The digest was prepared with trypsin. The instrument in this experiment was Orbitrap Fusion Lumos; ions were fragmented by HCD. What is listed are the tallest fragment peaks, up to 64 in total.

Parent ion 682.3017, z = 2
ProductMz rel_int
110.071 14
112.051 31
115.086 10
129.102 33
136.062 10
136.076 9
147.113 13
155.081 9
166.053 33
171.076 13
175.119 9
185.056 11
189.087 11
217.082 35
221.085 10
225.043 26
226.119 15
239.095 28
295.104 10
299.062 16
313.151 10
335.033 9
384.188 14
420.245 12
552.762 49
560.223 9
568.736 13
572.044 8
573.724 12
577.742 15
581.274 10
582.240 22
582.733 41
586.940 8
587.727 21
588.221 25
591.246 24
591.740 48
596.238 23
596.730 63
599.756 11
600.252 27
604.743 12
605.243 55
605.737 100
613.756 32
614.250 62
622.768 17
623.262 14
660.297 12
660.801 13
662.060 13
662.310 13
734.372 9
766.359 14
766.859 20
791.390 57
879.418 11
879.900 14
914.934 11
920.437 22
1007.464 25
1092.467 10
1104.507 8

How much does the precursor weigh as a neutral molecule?
Neutral mass: 1362.589 Da; formula: (m/z − 1.00728) × 2.

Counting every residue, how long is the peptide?
14 residues long.

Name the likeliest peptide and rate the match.
DSGPSEGNAESSVK
Est. probability: 99%

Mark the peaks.
791.39 = y8, 552.76 = y11²⁺, 129.10 = y1-H2O, 1007.46 = y10, 920.44 = y9, 147.11 = y1, 420.25 = y4, 185.06 = b2-H2O, 581.27 = y12²⁺, 734.37 = y7, 1104.51 = y11

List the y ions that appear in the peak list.
y1, y4, y7, y8, y9, y10, y11 and y12.

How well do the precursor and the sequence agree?
Calculation gives m/z 682.3022, hence an error of -0.8 ppm.

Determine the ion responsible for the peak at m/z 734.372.
The annotation at m/z 734.372 is y7, which stands for the last 7 residues (NAESSVK), charge 1+.